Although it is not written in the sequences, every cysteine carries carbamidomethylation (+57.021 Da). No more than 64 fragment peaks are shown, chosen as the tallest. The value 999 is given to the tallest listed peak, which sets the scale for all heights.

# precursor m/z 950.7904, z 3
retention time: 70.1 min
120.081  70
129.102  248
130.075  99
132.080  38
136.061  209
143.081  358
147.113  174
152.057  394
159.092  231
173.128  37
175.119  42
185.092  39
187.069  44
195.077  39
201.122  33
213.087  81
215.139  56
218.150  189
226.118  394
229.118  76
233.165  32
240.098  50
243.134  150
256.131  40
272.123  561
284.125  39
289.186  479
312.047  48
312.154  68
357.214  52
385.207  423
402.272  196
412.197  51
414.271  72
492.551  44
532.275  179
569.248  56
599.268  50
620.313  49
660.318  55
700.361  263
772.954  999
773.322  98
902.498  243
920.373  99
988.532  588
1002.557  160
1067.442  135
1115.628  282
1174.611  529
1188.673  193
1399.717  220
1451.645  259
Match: (+43.01)-VELFFKDDANNDPQWSEEQLIAAK
Confidence: 0.40
Fragment assignments:
  120.081 imm(F)
  129.102 y1-H2O
  143.081 b1
  147.113 y1
  159.092 imm(W)
  185.092 internal DP-CO
  187.069 internal DA
  201.122 y2-NH3
  213.087 internal DP
  215.139 internal EL-CO
  218.150 y2
  226.118 internal PQ
  243.134 internal EL
  272.123 b2
  289.186 y3
  357.214 a3
  385.207 b3
  402.272 y4
  412.197 internal PQW
  532.275 b4
  700.361 y12^2
  988.532 y9
  1174.611 y10
  1399.717 y12
  1451.645 b12

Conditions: The material is from Homo sapiens. Recorded for this sample: material: cancer cell line. Proteolysis was carried out with trypsin. The experiment used Q Exactive Plus as its mass spectrometer.